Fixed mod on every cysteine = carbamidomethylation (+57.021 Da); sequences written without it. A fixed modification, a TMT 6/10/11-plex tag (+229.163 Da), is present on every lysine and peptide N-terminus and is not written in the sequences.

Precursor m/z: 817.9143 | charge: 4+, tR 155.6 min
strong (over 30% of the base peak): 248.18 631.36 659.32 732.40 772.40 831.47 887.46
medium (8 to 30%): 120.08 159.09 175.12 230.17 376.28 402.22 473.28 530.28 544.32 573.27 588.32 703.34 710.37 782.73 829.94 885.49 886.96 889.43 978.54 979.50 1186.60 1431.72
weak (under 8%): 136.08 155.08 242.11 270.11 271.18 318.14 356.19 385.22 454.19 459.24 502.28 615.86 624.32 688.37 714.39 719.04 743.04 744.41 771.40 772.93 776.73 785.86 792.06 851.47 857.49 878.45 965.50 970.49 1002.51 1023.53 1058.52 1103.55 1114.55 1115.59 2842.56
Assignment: GDGAELIWDKDDPSAM(ox)DFVTSAANLR (99%)
Modifications: oxidation on M16
Formula: C136[13C]8H224N34[15N]2O48S
Calculated monoisotopic mass: 3267.6124 Da
Error: +4.8 ppm
Share of listed intensity explained: 73%
Bond coverage: 17 of 25
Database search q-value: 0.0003
Protein: SUMO-activating enzyme subunit 2 (UBA2, Q9UBT2)
Protein positions: 337-362
Species: Homo sapiens
Order taken from the database: G1-D2, W8-D9, K10-D11, P13-S14, A15-D17, A23-L25
Fragment matches:
120.08,Imm-F
159.09,Imm-W
175.12,y1
230.17,whole tag
271.18,y2-17
385.22,y3-17
402.22,b2
459.24,b3
473.28,y4
502.28,a4
530.28,b4
544.32,y5
588.32,int DKD
631.36,y6
659.32,b5
703.34,int DKDD
714.39,y7-18
732.40,y7
744.41,a6
772.40,b6
829.94,b11^2
831.47,y8
857.49,a7
878.45,b12-18^2
885.49,b7
887.46,b12^2
970.49,b14-18^2
978.54,y9
979.50,b14^2
1186.60,b9
1431.72,y14-64

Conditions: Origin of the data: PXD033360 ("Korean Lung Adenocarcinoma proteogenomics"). Material from Homo sapiens was analysed. Sample details: material: lung tissue; clinical group: never-smoker lung adenocarcinoma without EGFR or ALK alteration; extract: tryptic peptides, high-pH reversed-phase fraction, global proteome; fraction: 8. Cleavage enzyme: trypsin. These are HCD spectra acquired on Q Exactive.